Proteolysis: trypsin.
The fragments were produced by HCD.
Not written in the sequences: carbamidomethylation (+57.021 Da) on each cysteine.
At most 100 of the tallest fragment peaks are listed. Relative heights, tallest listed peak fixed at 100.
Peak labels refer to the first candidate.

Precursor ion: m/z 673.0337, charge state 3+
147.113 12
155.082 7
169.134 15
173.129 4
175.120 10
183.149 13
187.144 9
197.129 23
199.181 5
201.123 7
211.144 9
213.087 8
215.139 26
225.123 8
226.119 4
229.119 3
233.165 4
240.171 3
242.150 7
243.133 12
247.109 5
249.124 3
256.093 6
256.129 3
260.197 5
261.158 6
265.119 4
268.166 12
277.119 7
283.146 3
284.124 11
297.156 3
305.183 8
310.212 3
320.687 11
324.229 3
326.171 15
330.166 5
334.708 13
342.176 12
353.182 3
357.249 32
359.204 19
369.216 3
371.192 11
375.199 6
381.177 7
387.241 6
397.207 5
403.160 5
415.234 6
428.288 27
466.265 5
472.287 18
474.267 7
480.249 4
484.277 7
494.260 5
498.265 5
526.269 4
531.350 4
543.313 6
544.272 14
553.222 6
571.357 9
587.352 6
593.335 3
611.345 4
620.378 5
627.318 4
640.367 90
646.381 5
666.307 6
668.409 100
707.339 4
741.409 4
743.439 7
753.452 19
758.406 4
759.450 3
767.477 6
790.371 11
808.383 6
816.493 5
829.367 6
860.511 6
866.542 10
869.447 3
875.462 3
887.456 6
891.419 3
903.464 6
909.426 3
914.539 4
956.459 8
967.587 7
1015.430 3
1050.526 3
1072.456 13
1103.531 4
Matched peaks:
| m/z | ion |
|---|---|
| 147.11 | y1 +K |
| 260.20 | y2 +I |
| 357.25 | y3 +P |
| 428.29 | y4 +A |
| 543.31 | y5 +D |
| 640.37 | y6 +P |
| 320.69 | y6²⁺ |
| 753.45 | y7 +I |
| 866.54 | y8 +L |
| 967.59 | y9 +T |
| 243.13 | b2 +EI |
| 498.27 | b5 +TPG |
| 611.35 | b6 +L |
| 758.41 | b7 +F |
| 887.46 | b8 +E |
| 1050.53 | b9 +Y |
| 225.12 | b2-H2O |
| 326.17 | b3-H2O |
| 480.25 | b5-H2O |
| 593.34 | b6-H2O |
| 869.45 | b8-H2O |
| 215.14 | a2 |
| 256.13 | internal-TPG |
| 268.17 | internal-PGL |
| 284.12 | internal-PDA |
| 324.23 | internal-LIP |
| 369.22 | internal-ITPG |
| 381.18 | internal-PDAP |
| 397.21 | internal-IPDA |
| 415.23 | internal-PGLF |
| 494.26 | internal-PDAPI |
| 707.34 | internal-PGLFEY |
Putative IDs:
* EITPGLFEYTLIPDAPIK (prob. 0.99)
Modifications: none
Molecular formula: C96H149N19O28
Monoisotopic mass: 2016.0819 Da
Precursor error: -1.3 ppm
Intensity explained: 40%
Cleavages seen: 14 of 17
Observed mass: 2016.079 Da
Order not fixed by the main ion series: E1-I2, T3-G5
Probable second peptide in the scan: IQEILEDDFFVPVIPSR/3 at m/z 673.02, with y1 175.12, b2 242.15, y3 359.20, b3 371.19, y4 472.29, b4 484.28, y5 571.36, y6 668.41, y7 767.48, b8 956.46, b9 1103.53